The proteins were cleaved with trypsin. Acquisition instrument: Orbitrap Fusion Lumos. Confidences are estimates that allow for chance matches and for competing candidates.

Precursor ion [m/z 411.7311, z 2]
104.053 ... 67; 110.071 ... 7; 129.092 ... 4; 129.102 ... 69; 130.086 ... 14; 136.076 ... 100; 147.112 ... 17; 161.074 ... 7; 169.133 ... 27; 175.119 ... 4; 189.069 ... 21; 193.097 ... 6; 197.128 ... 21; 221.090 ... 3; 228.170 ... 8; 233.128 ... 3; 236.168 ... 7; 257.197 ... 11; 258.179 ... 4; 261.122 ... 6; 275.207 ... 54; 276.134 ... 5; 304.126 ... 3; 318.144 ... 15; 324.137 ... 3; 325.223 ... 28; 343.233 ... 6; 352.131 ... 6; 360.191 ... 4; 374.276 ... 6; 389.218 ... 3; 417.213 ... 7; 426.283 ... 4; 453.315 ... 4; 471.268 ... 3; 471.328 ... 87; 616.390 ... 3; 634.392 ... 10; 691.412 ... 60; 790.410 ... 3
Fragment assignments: y(1) 147.112, y(2) 275.207, y(3) 374.276, y(4) 471.328, y(4)++ 236.168, y(5) 634.392, y(6) 691.412, b(2) 189.069, b(3) 352.131, y(1)-H2O 129.102, y(1)-NH3 130.086, y(2)-H2O 257.197, y(2)-NH3 258.179, y(4)-H2O 453.315, a(2) 161.074, a(3) 324.137, int PV-CO 169.133, int GY-CO 193.097, int PV 197.128, int GY 221.090, int VK 228.170, int YP-CO 233.128, int YP 261.122, int GYP 318.144, int PVK 325.223, int YPV 360.191, int GYPV 417.213, imm(M) 104.053, imm(Y) 136.076
Putative IDs: {"MGYPVKK": "99%"}
Mods: none; Molecular formula: C38H63N9O9S; Calculated monoisotopic mass: 821.4469 Da; Error: +0.9 ppm; Share of listed intensity explained: 94%